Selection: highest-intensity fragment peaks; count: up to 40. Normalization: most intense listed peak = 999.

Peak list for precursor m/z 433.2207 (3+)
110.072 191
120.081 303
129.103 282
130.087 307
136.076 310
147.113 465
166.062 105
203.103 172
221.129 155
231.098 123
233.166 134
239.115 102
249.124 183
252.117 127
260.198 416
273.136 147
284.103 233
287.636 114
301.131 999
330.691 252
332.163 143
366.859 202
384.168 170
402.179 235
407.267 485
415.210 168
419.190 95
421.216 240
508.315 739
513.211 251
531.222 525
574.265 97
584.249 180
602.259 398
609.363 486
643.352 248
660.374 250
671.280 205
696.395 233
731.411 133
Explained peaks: 147.11 y1 +K; 260.20 y2 +I; 407.27 y3 +F; 508.32 y4 +T; 609.36 y5 +T; 696.40 y6 +S; 301.13 b2 +YH; 402.18 b3 +T; 531.22 b4 +E; 602.26 b5 +A; 129.10 y1-H2O; 130.09 y1-NH3; 384.17 b3-H2O; 513.21 b4-H2O; 584.25 b5-H2O; 671.28 b6-H2O; 273.14 a2; 574.27 a5; 203.10 internal-TT; 221.13 internal-TF-CO; 231.10 internal-TE; 239.12 internal-HT; 249.12 internal-TF; 110.07 imm H; 120.08 imm F; 136.08 imm Y
Best hit: YHTEASTTFIK
Conf.: almost certain, 98%
Next best: nothing close
PTMs: none
Molecular formula: C59H88N14O19
Intensity explained: 77%
Source protein: Cadherin-19 (CDH19, Q9H159)
Residues: 348-358
Measured neutral mass: 1296.640 Da

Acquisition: The specimen is from Homo sapiens. The digest was prepared with trypsin. Peptides were fragmented with HCD.